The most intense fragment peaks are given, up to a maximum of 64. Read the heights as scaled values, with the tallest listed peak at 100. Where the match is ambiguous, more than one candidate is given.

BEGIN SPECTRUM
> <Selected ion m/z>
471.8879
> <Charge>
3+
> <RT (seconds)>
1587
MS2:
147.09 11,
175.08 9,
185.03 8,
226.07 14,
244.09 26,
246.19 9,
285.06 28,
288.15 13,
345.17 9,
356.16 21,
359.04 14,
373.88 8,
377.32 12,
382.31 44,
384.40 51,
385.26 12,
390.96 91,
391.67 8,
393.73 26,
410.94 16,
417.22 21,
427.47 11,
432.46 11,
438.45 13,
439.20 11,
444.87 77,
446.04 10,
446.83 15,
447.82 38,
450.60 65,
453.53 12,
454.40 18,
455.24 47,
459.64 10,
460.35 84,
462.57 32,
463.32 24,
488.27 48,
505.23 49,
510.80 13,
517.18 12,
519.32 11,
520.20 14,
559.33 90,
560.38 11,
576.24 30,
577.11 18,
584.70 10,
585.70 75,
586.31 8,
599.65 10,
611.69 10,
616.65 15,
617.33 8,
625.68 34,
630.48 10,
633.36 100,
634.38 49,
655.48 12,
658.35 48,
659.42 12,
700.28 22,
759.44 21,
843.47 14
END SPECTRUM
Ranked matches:
  DKFENM[Oxidation]GAQMVK	0.99
Modified residues: oxidation on M6 | Mass error: -0.7 ppm | Matched intensity: 32% | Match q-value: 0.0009 | Observed mass: 1412.642 Da | Order not shown by the fragments: D1-K2, F3-E4, N5-M6
Peak labels: 147.09 is y1, 246.19 is y2, 377.32 is y3, 505.23 is y4, 576.24 is y5, 633.36 is y6, 447.82 is y8^2+, 585.70 is y10^2+, 244.09 is b2, 520.20 is b4, 455.24 is b8^2+, 519.32 is b9^2+, 584.70 is b10^2+, 226.07 is b2-H2O, 390.96 is y7^2+ or b6^2+

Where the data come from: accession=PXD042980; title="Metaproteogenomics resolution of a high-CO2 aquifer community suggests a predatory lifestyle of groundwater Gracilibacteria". Recorded for this sample: organism: groundwater microbial community; material: filtered groundwater biomass; setting: high-CO2 cold-water geyser groundwater; extract: SDS protein extract, in-gel tryptic digest. Proteins were cut into peptides with trypsin. Which instrument and fragmentation? LTQ Orbitrap Elite and CID. Fragment tolerance: 0.5 m/z.